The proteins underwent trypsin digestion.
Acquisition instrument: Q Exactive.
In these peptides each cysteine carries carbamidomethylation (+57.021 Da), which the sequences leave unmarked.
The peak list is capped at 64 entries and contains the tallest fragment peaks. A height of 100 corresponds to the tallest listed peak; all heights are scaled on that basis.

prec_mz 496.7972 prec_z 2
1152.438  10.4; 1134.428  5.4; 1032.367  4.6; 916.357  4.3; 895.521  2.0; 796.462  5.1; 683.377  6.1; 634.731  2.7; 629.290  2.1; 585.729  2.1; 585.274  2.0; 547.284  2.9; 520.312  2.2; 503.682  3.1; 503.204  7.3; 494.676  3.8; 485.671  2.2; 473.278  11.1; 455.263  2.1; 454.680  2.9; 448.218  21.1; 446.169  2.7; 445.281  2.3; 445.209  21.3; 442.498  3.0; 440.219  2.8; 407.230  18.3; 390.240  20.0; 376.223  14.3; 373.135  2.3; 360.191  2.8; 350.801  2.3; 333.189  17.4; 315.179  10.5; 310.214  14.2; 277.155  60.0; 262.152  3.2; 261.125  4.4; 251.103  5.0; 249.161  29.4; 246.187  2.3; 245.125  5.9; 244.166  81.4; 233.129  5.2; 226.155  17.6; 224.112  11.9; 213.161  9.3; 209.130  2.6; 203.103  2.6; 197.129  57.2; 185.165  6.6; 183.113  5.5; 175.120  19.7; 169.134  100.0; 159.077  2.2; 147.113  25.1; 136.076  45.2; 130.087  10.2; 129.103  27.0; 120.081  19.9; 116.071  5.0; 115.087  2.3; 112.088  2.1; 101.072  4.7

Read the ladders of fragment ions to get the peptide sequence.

Precursor record: m/z 496.7972 | charge 2+ | neutral mass 991.580 Da.

Beginning at water plus a proton (19.018), read the y ions from the C-terminus:
y1 147.113: +128.095 = K
y2 244.166: +97.053 = P
y3 407.230: +163.064 = Y
y4 520.312: +113.082 = L/I
y5 683.377: +163.065 = Y
y6 796.462: +113.085 = L/I
y7 895.521: +99.059 = V
The whole peptide (MH+) lies 97.07 above the last y ion, matching P

b-ion ladder, read starting at the N-terminus, from a single proton (1.007):
b2 197.129: +196.122 = perhaps P + V (order unknown)
b3 310.214: +113.085 = L/I
b4 473.278: +163.064 = Y

The matching peptide is PVIYLYPK; 991.574 Da is its calculated mass. These steps cannot tell L from I.

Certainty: 99%
Fragment annotation: 129.103 -> y1-H2O, 130.087 -> y1-NH3, 136.076 -> immonium Y, 147.113 -> y1, 169.134 -> a2, 185.165 -> int. VI-CO, 197.129 -> b2, 213.161 -> int. VI, 226.155 -> y2-H2O, 233.129 -> int. YP-CO, 244.166 -> y2, 249.161 -> int. IY-CO, 261.125 -> int. YP, 277.155 -> int. IY, 310.214 -> b3, 376.223 -> int. VIY, 390.240 -> int. IYL, 407.230 -> y3, 440.219 -> int. YLY, 445.281 -> a4, 455.263 -> b4-H2O, 473.278 -> b4, 520.312 -> y4, 683.377 -> y5, 796.462 -> y6, 895.521 -> y7